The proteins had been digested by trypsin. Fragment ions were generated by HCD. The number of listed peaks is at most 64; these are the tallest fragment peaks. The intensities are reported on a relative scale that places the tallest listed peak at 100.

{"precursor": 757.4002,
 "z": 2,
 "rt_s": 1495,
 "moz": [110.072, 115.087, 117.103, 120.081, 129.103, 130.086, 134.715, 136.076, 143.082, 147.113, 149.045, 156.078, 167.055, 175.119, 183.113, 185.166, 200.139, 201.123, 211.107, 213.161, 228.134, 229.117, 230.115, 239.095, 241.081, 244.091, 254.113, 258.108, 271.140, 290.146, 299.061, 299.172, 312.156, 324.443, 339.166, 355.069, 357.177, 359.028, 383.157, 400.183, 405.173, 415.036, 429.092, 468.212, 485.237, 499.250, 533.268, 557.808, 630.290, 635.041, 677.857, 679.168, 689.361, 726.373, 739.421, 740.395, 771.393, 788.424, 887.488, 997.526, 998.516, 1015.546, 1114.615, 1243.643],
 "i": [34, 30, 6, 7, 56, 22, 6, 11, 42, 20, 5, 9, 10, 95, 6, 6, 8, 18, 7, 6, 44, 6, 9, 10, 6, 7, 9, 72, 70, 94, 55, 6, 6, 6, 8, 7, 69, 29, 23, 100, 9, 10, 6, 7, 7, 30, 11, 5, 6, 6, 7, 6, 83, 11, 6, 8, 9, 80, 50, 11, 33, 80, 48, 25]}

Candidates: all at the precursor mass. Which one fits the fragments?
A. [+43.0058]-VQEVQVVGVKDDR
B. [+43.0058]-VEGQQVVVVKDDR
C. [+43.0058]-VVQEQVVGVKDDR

A, sequence [+43.0058]-VQEVQVVGVKDDR. Matched b and y ion counts: 16 for A, 5 for B and 11 for C.

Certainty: 99%
Ions assigned: [(400.183, "b3"), (175.119, "y1"), (290.146, "y2"), (689.361, "y6"), (788.424, "y7"), (1015.546, "y9"), (258.108, "internal QE"), (271.140, "b2"), (357.177, "internal QEV"), (887.488, "y8"), (1114.615, "y10"), (228.134, "internal VQ"), (143.082, "b1"), (998.516, "y9-NH3"), (499.250, "b4"), (115.087, "a1"), (1243.643, "y11"), (383.157, "b3-NH3"), (201.123, "internal EV-CO"), (726.373, "b6"), (533.268, "y4"), (997.526, "y9-H2O"), (405.173, "y3"), (230.115, "internal QE-CO"), (254.113, "b2-NH3"), (771.393, "y7-NH3"), (339.166, "internal QEV-H2O"), (200.139, "internal VQ-CO"), (677.857, "y12-NH3(2+)"), (211.107, "internal EV-H2O"), (485.237, "internal QEVQ"), (229.117, "internal EV"), (557.808, "y10(2+)")]